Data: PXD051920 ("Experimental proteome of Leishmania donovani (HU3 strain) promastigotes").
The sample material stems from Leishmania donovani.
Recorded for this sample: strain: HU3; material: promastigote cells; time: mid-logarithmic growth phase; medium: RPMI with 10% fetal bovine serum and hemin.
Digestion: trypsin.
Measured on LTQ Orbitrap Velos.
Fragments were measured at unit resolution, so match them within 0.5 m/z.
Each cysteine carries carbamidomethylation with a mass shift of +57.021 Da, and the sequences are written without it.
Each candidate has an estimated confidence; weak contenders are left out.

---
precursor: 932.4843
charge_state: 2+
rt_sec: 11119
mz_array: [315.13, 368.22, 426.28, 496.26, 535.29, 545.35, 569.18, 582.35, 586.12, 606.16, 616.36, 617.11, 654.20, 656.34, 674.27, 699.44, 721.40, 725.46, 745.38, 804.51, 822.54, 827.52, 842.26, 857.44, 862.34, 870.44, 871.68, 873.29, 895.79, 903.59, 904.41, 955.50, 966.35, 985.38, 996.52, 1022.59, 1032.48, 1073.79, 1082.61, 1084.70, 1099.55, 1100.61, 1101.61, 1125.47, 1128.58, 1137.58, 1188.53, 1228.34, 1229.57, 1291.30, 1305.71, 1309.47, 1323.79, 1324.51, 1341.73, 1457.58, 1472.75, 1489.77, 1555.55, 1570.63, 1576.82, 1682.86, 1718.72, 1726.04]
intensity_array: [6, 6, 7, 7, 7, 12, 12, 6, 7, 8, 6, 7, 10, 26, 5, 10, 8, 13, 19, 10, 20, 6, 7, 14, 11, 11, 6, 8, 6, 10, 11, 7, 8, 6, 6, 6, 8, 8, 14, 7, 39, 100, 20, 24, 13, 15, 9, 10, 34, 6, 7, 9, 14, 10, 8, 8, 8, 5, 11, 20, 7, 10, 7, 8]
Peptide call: DGAALLWDLSTGEQLFK
Probability: 99%
Could also be: none
PTMs: none; Elemental formula: C85H130N20O27; Precursor error: +6.8 ppm; Intensity explained: 22%; Bonds covered: 10 of 16; Measured neutral mass: 1862.954 Da
Fragment assignments:
m/z 1125.47: b11-H2O
m/z 1570.63: b15
m/z 822.54: y7
m/z 1137.58: y10
m/z 1323.79: y11
m/z 699.44: a7
m/z 804.51: y7-H2O
m/z 721.40: y6
m/z 1457.58: b14
m/z 955.50: b9
m/z 842.26: b8
m/z 1305.71: y11-H2O
m/z 535.29: y4
m/z 1022.59: y9
m/z 315.13: b4